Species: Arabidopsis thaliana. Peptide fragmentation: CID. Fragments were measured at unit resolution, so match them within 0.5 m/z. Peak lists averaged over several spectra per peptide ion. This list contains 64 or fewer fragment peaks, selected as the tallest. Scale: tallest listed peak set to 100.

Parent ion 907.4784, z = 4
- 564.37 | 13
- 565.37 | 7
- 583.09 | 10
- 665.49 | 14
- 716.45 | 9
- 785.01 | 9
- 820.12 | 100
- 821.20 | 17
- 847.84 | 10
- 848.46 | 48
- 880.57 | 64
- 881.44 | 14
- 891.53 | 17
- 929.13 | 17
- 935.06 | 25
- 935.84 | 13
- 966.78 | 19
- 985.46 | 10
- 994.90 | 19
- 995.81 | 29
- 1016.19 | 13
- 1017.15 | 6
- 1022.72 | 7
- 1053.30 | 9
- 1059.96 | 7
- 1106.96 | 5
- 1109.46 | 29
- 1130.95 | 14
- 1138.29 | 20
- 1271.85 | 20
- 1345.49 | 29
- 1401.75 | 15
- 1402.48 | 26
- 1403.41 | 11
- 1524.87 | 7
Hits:
1. [+304.2054]-LSHVGPGVLSMANAGPNTN[+0.9840]GSQFFIC[+57.0215]TIK[+304.2054] [likely, 65%]
2. [+304.2054]-LSHVGPGVLSMANAGPN[+0.9840]TNGSQFFIC[+57.0215]TIK[+304.2054] [long shot, 10%]
3. [+304.2054]-LSHVGPGVLSMANAGPNTNGSQ[+0.9840]FFIC[+57.0215]TIK[+304.2054] [long shot, 10%]
4. something else [long shot, 15%]
The doubt is over which residue is modified.
Organism: Arabidopsis thaliana
Ions assigned (first sequence):
- 564.37 | 13 y2
- 565.37 | 7 unknown
- 583.09 | 10 b9++
- 665.49 | 14 y3
- 716.45 | 9 unknown
- 785.01 | 9 unknown
- 820.12 | 100 b14++
- 821.20 | 17 unknown
- 847.84 | 10 unknown
- 848.46 | 48 b15++
- 880.57 | 64 unknown
- 881.44 | 14 unknown
- 891.53 | 17 unknown
- 929.13 | 17 unknown
- 935.06 | 25 unknown
- 935.84 | 13 unknown
- 966.78 | 19 y14++
- 985.46 | 10 unknown
- 994.90 | 19 y15++
- 995.81 | 29 b18-H2O++
- 1016.19 | 13 unknown
- 1017.15 | 6 unknown
- 1022.72 | 7 unknown
- 1053.30 | 9 b19-H2O++
- 1059.96 | 7 unknown
- 1106.96 | 5 unknown
- 1109.46 | 29 unknown
- 1130.95 | 14 unknown
- 1138.29 | 20 unknown
- 1271.85 | 20 b23++
- 1345.49 | 29 b24++
- 1401.75 | 15 b25++
- 1402.48 | 26 unknown
- 1403.41 | 11 unknown
- 1524.87 | 7 unknown